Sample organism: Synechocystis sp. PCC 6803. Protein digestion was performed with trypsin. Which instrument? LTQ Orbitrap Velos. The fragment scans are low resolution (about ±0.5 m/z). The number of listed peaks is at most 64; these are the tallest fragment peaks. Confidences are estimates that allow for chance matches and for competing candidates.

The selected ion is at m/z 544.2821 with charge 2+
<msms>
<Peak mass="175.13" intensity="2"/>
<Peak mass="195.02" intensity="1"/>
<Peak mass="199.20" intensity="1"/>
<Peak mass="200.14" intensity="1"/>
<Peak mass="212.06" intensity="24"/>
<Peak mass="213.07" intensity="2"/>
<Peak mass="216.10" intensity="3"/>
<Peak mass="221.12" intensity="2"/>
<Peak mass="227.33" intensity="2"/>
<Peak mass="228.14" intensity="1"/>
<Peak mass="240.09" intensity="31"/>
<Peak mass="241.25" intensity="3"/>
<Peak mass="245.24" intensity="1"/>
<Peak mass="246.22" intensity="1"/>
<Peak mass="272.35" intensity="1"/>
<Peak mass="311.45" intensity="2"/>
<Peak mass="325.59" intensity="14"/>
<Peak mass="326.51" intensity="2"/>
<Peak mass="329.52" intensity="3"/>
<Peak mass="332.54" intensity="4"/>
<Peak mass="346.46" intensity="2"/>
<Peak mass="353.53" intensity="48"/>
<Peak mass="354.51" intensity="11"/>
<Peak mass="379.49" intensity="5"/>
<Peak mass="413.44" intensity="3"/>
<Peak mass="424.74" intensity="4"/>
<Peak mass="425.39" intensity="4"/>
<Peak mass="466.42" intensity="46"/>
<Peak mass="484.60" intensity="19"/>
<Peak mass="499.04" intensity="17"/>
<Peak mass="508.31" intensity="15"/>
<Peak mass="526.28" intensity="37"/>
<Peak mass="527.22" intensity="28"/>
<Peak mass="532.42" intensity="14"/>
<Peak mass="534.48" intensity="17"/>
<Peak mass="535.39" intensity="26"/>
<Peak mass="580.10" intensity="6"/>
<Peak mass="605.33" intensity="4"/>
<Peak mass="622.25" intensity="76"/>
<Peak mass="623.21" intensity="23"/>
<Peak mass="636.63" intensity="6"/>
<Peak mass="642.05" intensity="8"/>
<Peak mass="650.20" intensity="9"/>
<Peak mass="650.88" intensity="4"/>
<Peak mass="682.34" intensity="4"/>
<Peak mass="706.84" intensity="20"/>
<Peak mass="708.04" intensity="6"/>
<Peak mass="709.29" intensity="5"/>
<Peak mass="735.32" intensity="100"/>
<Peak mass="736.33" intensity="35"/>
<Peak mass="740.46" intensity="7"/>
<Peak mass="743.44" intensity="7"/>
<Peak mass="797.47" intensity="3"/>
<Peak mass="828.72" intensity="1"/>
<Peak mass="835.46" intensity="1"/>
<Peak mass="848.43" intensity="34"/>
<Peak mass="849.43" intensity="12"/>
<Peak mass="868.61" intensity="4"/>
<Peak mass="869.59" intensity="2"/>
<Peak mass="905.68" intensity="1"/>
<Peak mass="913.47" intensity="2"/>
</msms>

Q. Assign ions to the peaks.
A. 735.32 = y6; 622.25 = y5; 466.42 = b4; 736.33 = y6 iso1; 848.43 = y7; 240.09 = b2; 535.39 = p-H2O++; 212.06 = a2; 623.21 = y5 iso1; 849.43 = y7 iso1; 424.74 = y7++; 175.13 = y1; 913.47 = b8

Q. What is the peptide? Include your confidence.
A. [Gln->pyro-Glu]-QKLIQDM[Oxidation]GR
Confidence: fairly confident, 95%

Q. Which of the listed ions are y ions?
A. y1, y5, y6 and y7.

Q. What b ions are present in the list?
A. b2, b4 and b8.

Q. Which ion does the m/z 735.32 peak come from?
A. At m/z 735.32: y6, corresponding to the last 6 residues (IQDMGR), charge 1+.